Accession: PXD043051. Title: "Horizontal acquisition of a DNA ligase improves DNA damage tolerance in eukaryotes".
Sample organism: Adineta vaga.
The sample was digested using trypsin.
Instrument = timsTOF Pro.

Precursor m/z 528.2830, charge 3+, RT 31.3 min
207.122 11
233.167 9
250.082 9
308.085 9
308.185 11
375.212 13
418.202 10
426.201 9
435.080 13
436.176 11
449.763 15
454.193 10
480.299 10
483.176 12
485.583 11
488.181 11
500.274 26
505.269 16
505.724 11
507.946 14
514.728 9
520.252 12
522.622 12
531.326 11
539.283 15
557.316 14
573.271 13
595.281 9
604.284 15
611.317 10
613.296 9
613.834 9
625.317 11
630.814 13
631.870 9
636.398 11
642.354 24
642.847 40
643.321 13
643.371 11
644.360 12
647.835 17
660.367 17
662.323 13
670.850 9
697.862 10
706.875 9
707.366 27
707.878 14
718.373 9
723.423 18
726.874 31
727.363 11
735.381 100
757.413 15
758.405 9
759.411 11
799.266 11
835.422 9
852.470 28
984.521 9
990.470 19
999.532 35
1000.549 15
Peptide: LGEGNLFESRPHVK
Certainty: very strong
Modified residues: none; Theoretical neutral mass: 1581.8263 Da; Mass error: +0.5 ppm; Bonds covered: 9 of 13; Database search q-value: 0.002; Residues the ladder does not order: N5-L6, P11-K14
Annotated peaks:
207.122 11 none
233.167 9 none
250.082 9 none
308.085 9 none
308.185 11 none
375.212 13 none
418.202 10 none
426.201 9 none
435.080 13 none
436.176 11 none
449.763 15 none
454.193 10 b5-NH3
480.299 10 y4
483.176 12 none
485.583 11 none
488.181 11 none
500.274 26 y8++
505.269 16 none
505.724 11 none
507.946 14 none
514.728 9 none
520.252 12 int. FESR
522.622 12 none
531.326 11 none
539.283 15 none
557.316 14 none
573.271 13 none
595.281 9 none
604.284 15 none
611.317 10 none
613.296 9 none
613.834 9 y10++
625.317 11 none
630.814 13 none
631.870 9 none
636.398 11 y5
642.354 24 y11++
642.847 40 none
643.321 13 none
643.371 11 none
644.360 12 none
647.835 17 none
660.367 17 none
662.323 13 none
670.850 9 none
697.862 10 y12-H2O++
706.875 9 y12++
707.366 27 none
707.878 14 none
718.373 9 none
723.423 18 y6
726.874 31 y13-NH3++
727.363 11 none
735.381 100 y13++
757.413 15 none
758.405 9 none
759.411 11 none
799.266 11 none
835.422 9 none
852.470 28 y7
984.521 9 none
990.470 19 none
999.532 35 y8
1000.549 15 none